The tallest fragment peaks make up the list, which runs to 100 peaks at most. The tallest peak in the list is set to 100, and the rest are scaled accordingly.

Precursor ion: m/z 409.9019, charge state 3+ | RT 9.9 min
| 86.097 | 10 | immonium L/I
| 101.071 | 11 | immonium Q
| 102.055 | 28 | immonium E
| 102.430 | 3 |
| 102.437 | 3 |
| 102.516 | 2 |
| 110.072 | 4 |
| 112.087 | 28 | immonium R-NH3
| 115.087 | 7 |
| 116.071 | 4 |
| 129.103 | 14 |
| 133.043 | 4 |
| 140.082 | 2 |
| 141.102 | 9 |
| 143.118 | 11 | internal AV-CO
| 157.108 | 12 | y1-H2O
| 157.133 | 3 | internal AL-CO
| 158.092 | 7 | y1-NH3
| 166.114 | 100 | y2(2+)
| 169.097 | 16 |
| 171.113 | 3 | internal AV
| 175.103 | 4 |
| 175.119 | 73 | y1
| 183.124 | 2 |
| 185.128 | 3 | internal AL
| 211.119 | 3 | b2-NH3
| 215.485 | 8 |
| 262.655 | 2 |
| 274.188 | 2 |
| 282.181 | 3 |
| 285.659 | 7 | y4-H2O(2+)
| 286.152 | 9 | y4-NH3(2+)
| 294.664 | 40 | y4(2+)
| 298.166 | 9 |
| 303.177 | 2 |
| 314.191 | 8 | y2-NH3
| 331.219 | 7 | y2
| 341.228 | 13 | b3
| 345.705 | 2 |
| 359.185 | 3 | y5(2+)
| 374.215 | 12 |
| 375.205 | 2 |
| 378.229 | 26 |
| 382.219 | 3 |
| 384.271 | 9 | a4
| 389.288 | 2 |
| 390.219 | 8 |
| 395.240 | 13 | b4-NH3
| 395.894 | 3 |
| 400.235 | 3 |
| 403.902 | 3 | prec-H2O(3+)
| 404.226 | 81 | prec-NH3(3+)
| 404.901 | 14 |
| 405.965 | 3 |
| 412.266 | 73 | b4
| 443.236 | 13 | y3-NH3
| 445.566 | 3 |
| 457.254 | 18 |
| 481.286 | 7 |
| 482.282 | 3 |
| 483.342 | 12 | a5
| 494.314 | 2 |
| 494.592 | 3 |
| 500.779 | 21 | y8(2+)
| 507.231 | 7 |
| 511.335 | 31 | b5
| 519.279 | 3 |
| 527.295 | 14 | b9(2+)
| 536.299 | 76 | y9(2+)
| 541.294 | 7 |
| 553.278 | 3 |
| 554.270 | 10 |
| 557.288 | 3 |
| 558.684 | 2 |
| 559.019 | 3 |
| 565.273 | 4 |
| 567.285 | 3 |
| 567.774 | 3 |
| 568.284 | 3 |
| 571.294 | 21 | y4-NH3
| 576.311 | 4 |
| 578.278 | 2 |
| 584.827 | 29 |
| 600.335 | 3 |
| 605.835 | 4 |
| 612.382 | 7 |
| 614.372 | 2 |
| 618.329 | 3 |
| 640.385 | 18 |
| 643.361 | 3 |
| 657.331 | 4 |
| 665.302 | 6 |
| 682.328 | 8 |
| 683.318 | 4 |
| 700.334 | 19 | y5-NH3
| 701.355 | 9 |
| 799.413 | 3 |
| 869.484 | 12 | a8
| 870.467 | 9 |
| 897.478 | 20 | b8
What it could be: {"RALAVEQERR": "very strong, 99%"}
Modifications: none | Calculated monoisotopic mass: 1226.6844 Da | Mass error: -0.4 ppm | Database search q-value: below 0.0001 | Organism: Frankia alni | Precursor neutral mass: 1226.684 Da

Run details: Organism(s): Frankia alni ACN14a. Sample details: strain: ACN14a. The sample was digested using trypsin. The instrument was Q Exactive.